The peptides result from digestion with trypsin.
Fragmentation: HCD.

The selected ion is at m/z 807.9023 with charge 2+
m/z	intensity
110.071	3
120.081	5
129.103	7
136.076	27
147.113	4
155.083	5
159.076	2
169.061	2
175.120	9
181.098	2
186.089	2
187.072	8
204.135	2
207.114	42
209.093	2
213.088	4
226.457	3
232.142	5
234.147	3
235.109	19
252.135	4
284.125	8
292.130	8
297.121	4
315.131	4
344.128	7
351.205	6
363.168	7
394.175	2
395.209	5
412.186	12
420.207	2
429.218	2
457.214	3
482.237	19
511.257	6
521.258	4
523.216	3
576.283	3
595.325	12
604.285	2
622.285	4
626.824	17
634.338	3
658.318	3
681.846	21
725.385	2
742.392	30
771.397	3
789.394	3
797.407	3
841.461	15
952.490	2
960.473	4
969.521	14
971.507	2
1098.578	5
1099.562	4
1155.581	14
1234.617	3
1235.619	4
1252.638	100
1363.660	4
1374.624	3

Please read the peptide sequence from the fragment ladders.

The precursor at m/z 807.9023 with charge 2+ has a neutral mass of 1613.790 Da.

Stepping through the y ions from the C-terminus, beginning from water plus a proton (19.018):
y1 175.120: +156.102 = R
y2 232.142: +57.022 = G
y3 395.209: +163.067 = Y
y4 482.237: +87.028 = S
y5 595.325: +113.088 = L/I
y6 742.392: +147.067 = F
y7 841.461: +99.069 = V
y8 969.521: +128.060 = Q
y(n) 1155.581: +186.060 = maybe W, or A + D, or E + G; order not shown
y(n) 1252.638: +97.057 = P
Spacing between the final y ion and MH+: 362.16 = a gap that this step does not resolve

In the b series, reading runs from the N-terminus and begins at a proton (1.007):
b2 235.109: +234.102 = maybe A + Y, or F + S, or H + P; order not shown
b3 363.168: +128.059 = Q

So far the sequence reads [234.102]QP[186.060]QVFLSYGR, with masses in place of the unread parts. L is written for L/I.

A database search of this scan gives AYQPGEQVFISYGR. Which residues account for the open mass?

234.102 Da is AY, whose residues add up to 234.100.
186.060 Da is GE, whose residues add up to 186.064.
Calculated mass 1613.784 Da; observed 1613.790 Da.

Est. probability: 99%
Fragment annotation:
175.120  y1
232.142  y2
395.209  y3
482.237  y4
595.325  y5
742.392  y6
841.461  y7
969.521  y8
1155.581  y10
1252.638  y11
626.824  y11^2+
235.109  b2
363.168  b3
952.490  y8-17
1234.617  y11-18
1235.619  y11-17
1363.660  y12-17
681.846  y12-18^2+
207.114  a2
155.083  int. PG
159.076  int. GE-28
169.061  int. GE-18
187.072  int. GE
284.125  int. PGE
292.130  int. YQ
297.121  int. GEQ-18
315.131  int. GEQ
412.186  int. QPGE
511.257  int. FISY
658.318  int. PGEQVF
120.081  imm. F
136.076  imm. Y